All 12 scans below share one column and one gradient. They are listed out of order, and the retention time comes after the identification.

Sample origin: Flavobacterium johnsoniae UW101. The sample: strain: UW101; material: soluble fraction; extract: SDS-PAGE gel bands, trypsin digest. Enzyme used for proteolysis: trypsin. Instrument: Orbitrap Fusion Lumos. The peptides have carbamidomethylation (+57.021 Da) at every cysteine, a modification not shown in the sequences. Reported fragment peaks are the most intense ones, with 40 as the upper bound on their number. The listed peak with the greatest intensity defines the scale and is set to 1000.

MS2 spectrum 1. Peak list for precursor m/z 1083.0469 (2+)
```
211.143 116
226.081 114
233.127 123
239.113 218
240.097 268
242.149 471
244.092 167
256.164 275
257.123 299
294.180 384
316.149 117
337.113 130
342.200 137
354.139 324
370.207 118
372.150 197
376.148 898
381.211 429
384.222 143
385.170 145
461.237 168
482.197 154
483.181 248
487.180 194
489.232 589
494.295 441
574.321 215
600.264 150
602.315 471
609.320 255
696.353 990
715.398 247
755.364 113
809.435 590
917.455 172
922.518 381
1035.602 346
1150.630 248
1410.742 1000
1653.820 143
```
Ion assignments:
y2	294.180
y3	381.211
y4	494.295
y5	609.320
y6	696.353
y7	809.435
y8	922.518
y9	1035.602
y10	1150.630
y12	1410.742
y14	1653.820
b3	256.164
b4	384.222
b7	755.364
NE-H2O internal	226.081
IQ internal	242.149
NE internal	244.092
QQ internal	257.123
ISD internal	316.149
DLL internal	342.200
QNE-H2O internal	354.139
IQQ internal	370.207
QNE internal	372.150
PYD internal	376.148
PYDL internal	489.232
PYDLL internal	602.315
PYDLLI internal	715.398
Leading candidate: AAIQQNEPYDLLISDLSFK
Reliability: high
tR = 45.6 min

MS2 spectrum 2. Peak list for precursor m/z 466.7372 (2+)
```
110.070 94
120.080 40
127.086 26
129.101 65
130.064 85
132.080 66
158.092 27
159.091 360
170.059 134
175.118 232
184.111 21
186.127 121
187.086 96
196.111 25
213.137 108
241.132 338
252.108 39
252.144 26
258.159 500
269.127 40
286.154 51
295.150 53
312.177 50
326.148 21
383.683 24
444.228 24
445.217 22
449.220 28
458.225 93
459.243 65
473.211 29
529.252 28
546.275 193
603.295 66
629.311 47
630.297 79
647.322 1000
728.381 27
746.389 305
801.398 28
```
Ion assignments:
y1	175.118
y2	312.177
y3	459.243
y4	546.275
y5	647.322
y6	746.389
b2	286.154
y1-NH3	158.092
y2-NH3	295.150
y4-NH3	529.252
y5-H2O	629.311
y5-NH3	630.297
y6-H2O	728.381
a2	258.159
parent-NH3++	458.225
TSFH internal	473.211
imm. H	110.070
imm. F	120.080
imm. W	159.091
Leading candidate: WVTSFHR
Reliability: very high
tR = 24.5 min

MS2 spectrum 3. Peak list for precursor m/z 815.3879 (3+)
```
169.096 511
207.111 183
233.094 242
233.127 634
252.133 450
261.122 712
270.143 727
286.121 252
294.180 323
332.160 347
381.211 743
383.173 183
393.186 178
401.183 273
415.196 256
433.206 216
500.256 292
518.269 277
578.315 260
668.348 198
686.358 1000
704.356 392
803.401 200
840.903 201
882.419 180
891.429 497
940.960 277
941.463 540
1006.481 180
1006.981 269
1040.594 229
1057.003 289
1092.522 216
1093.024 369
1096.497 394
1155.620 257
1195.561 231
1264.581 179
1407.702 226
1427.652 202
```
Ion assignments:
y2	294.180
y3	381.211
y4	518.269
y6	686.358
y9	1040.594
y10	1155.620
y10++	578.315
y12	1407.702
y12++	704.356
y15++	840.903
y16++	891.429
y17++	940.960
y18++	1006.481
y19++	1057.003
y20++	1092.522
b2	261.122
b3	332.160
b4	433.206
y4-H2O	500.256
y6-H2O	668.348
y16-H2O++	882.419
b4-H2O	415.196
a2	233.127
PA internal	169.096
TM internal	233.094
PAT-H2O internal	252.133
PAT internal	270.143
PAHS internal	393.186
PATM internal	401.183
y17++ M+1	941.463
y18++ M+1	1006.981
y20++ M+1	1093.024
Leading candidate: YPATMVTTGDHDDRVVPAHSFK
Reliability: very high
tR = 26.2 min

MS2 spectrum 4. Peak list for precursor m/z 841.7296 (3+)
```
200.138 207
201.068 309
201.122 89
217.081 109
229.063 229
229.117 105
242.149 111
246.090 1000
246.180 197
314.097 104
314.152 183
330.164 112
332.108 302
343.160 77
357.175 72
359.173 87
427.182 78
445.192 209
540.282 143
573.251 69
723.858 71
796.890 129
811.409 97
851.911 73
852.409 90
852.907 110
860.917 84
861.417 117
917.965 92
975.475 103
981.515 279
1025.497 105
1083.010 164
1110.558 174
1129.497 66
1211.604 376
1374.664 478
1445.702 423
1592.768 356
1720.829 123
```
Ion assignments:
y2	246.180
y4	540.282
y6	811.409
y8	981.515
y9	1110.558
y10	1211.604
y11	1374.664
y12	1445.702
y13	1592.768
y13++	796.890
y14	1720.829
y14++	860.917
y17++	1025.497
y18++	1083.010
b2	246.090
b3	359.173
y14-H2O++	851.911
y14-NH3++	852.409
b2-NH3	229.063
ID-CO internal	201.122
DT internal	217.081
ID internal	229.117
LQ internal	242.149
DTD-H2O internal	314.097
IDT internal	330.164
DTD internal	332.108
NID internal	343.160
DLQ internal	357.175
IDTD internal	445.192
y14-NH3++ M+1	852.907
y14++ M+1	861.417
Leading candidate: MNIDTDLQFAYTEGIRDYMVK
Reliability: very high
tR = 41.4 min

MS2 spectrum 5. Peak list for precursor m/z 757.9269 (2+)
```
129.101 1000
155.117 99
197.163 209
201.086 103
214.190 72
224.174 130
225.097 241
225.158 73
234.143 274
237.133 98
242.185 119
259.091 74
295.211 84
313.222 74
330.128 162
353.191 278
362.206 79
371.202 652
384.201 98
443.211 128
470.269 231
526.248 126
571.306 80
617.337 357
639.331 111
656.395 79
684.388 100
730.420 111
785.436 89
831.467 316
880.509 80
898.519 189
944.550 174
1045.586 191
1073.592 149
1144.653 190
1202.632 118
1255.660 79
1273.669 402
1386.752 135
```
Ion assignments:
y2	234.143
y3	371.202
y4	470.269
y5	617.337
y6	730.420
y7	831.467
y8	944.550
y9	1073.592
y10	1202.632
y11	1273.669
y12	1386.752
b2	242.185
b3	313.222
b5	571.306
b6	684.388
b7	785.436
b8	898.519
b9	1045.586
b10	1144.653
y1-H2O	129.101
y3-H2O	353.191
y11-H2O	1255.660
b2-H2O	224.174
b2-NH3	225.158
b3-H2O	295.211
b8-H2O	880.509
a2	214.190
a6	656.395
AE internal	201.086
HS internal	225.097
VH internal	237.133
EE internal	259.091
AEE internal	330.128
TIF internal	362.206
FVH internal	384.201
LAEE internal	443.211
Leading candidate: KLAEEITIFVHSK
Reliability: very high
tR = 30.4 min

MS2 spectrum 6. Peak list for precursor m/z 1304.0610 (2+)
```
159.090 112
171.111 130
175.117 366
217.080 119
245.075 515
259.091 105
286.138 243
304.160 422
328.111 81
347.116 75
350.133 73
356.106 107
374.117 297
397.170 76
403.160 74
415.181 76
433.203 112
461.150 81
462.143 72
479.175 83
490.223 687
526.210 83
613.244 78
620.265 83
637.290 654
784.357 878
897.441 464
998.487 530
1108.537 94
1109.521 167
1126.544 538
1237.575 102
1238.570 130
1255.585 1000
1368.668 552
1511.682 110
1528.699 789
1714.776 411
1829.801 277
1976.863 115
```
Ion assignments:
y1	175.117
y2	304.160
y3	433.203
y4	490.223
y5	637.290
y6	784.357
y7	897.441
y8	998.487
y9	1126.544
y10	1255.585
y11	1368.668
y12	1528.699
y13	1714.776
y14	1829.801
y15	1976.863
b2	171.111
b3	286.138
b4	415.181
y5-NH3	620.265
y9-H2O	1108.537
y9-NH3	1109.521
y10-H2O	1237.575
y10-NH3	1238.570
y12-NH3	1511.682
b4-H2O	397.170
b5-H2O	526.210
b6-H2O	613.244
ES internal	217.080
DE internal	245.075
EE internal	259.091
WC internal	347.116
SFD internal	350.133
DEE-H2O internal	356.106
DEE internal	374.117
CIE internal	403.160
DEES internal	461.150
DWC internal	462.143
ESFD internal	479.175
imm. W	159.090
Leading candidate: GLDEESFDWCIEQTLFFGEER
Reliability: very high
tR = 50.6 min

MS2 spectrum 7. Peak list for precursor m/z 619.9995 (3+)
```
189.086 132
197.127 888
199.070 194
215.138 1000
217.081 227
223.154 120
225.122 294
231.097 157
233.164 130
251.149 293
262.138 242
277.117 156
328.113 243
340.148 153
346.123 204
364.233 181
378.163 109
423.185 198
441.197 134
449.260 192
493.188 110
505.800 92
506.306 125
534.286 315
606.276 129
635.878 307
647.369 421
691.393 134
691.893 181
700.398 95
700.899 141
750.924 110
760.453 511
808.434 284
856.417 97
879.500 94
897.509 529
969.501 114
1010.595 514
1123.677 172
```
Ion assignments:
y2	262.138
y5	534.286
y6	647.369
y7	760.453
y8	897.509
y8++	449.260
y9	1010.595
y9++	505.800
y10	1123.677
y11++	635.878
y12++	700.398
y13++	750.924
y14++	808.434
y8-H2O	879.500
y12-H2O++	691.393
b2-H2O	225.122
b3-H2O	340.148
b4-H2O	441.197
a2	215.138
DT-CO internal	189.086
DT-H2O internal	199.070
DT internal	217.081
LH-CO internal	223.154
TE internal	231.097
LH internal	251.149
EF internal	277.117
DTE-H2O internal	328.113
DTE internal	346.123
ILH internal	364.233
TEF internal	378.163
DTEF internal	493.188
y12-H2O++ M+1	691.893
y12++ M+1	700.899
Leading candidate: EIDTEFILHLLSGKDK
Reliability: very high
tR = 42.8 min

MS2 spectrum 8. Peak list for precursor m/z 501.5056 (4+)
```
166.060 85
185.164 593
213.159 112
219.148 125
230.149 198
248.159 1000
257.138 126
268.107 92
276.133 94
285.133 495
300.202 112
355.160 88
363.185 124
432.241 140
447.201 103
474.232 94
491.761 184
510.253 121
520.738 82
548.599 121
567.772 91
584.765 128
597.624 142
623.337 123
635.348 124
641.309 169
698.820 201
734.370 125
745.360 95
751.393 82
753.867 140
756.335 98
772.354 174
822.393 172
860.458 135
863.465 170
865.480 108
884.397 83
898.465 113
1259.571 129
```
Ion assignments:
y2	248.159
y3	363.185
y4	510.253
y5	623.337
y6	751.393
y7	898.465
y12++	753.867
y13++	822.393
y13+++	548.599
y14+++	597.624
b2	213.159
y2-H2O	230.149
y6-NH3	734.370
y12-NH3++	745.360
a2	185.164
FH-CO internal	257.138
FQ internal	276.133
FH internal	285.133
Leading candidate: LVFHNNKDHFQLFDTK
Reliability: very high
tR = 28.3 min

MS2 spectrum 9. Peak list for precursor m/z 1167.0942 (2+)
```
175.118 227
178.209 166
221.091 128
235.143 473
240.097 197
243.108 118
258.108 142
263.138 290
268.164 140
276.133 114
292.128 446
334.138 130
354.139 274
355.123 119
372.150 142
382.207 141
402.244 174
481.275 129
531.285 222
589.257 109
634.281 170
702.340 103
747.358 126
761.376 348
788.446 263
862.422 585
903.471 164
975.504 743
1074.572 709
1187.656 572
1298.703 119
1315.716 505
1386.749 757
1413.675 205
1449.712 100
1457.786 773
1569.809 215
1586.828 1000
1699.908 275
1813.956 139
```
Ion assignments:
y1	175.118
y3	402.244
y4	531.285
y6	761.376
y7	862.422
y8	975.504
y9	1074.572
y10	1187.656
y11	1315.716
y12	1386.749
y13	1457.786
y14	1586.828
y15	1699.908
y16	1813.956
b2	263.138
b5	634.281
b6	747.358
y14-NH3	1569.809
a2	235.143
EQ-H2O internal	240.097
QN internal	243.108
EQ internal	258.108
EQN-H2O internal	354.139
EQN internal	372.150
Leading candidate: YVEQNIEAAQLVLTTEELNR
Reliability: very high
tR = 41.5 min

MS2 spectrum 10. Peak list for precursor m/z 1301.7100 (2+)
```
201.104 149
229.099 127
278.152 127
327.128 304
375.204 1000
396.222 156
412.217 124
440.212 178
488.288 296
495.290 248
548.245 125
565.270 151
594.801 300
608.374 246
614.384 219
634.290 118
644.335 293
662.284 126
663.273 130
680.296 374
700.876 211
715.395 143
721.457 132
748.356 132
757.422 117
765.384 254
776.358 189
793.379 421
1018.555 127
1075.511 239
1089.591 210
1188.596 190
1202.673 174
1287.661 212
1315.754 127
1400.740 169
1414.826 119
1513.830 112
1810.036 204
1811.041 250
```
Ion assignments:
y2	278.152
y3	375.204
y4	488.288
y9	1018.555
y10	1089.591
y11	1202.673
y12	1315.754
y13	1414.826
y17	1810.036
b5	565.270
b6	680.296
b7	793.379
b10	1075.511
b11	1188.596
b12	1287.661
b12++	644.335
b13	1400.740
b13++	700.876
b14	1513.830
b14++	757.422
b5-NH3	548.245
b6-H2O	662.284
b6-NH3	663.273
b7-NH3	776.358
a7	765.384
PM-CO internal	201.104
PM internal	229.099
PND internal	327.128
LPAN internal	396.222
PNDL internal	440.212
PANIV internal	495.290
PANIVI internal	608.374
y17 M+1	1811.041
Leading candidate: [Gln->pyro-Glu]-QNKPNDLPANIVIIATTSQILPMK
Reliability: very high
tR = 48.7 min

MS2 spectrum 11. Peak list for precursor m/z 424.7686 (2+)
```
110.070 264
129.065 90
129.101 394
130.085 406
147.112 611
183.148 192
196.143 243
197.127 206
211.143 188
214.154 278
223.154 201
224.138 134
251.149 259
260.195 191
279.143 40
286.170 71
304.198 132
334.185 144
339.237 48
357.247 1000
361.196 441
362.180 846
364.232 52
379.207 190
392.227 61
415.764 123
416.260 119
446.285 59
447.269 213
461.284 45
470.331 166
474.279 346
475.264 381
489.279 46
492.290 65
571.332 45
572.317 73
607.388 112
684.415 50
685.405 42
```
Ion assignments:
y1	147.112
y2	260.195
y3	357.247
y4	470.331
y5	607.388
y5++	304.198
b3	379.207
b4	492.290
y1-H2O	129.101
y1-NH3	130.085
y3-H2O	339.237
b2-H2O	224.138
b3-H2O	361.196
b3-NH3	362.180
b4-H2O	474.279
b4-NH3	475.264
b5-H2O	571.332
b5-NH3	572.317
b5-H2O++	286.170
b6-H2O	684.415
b6-NH3	685.405
a2	214.154
parent-H2O++	415.764
parent-NH3++	416.260
IP-CO internal	183.148
IP internal	211.143
IH-CO internal	223.154
IH internal	251.149
IHI internal	364.232
IHIP internal	461.284
imm. H	110.070
Leading candidate: QIHIPLK
Reliability: very high
tR = 25.5 min

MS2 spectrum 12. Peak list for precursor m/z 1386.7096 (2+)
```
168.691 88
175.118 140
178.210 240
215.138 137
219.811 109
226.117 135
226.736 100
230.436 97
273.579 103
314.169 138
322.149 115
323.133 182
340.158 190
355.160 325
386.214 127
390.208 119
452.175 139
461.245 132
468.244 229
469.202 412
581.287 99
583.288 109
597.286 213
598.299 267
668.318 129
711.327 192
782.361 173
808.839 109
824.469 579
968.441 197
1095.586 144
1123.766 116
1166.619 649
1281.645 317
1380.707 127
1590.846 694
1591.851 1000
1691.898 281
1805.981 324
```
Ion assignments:
y1	175.118
y3	390.208
y4	461.245
y5	598.299
y7	824.469
y10	1095.586
y11	1166.619
y12	1281.645
y13	1380.707
y15	1590.846
y16	1691.898
b3	340.158
b4	469.202
b6	711.327
b7	782.361
b8	968.441
b3-H2O	322.149
b3-NH3	323.133
b4-NH3	452.175
LT internal	215.138
PQ internal	226.117
LEA internal	314.169
PQE internal	355.160
PQEL internal	468.244
PQELE internal	597.286
PQELEA internal	668.318
y15 M+1	1591.851
Leading candidate: NPQELEAWLTPLVDAGVDIIHASQR
Reliability: very high
tR = 52.7 min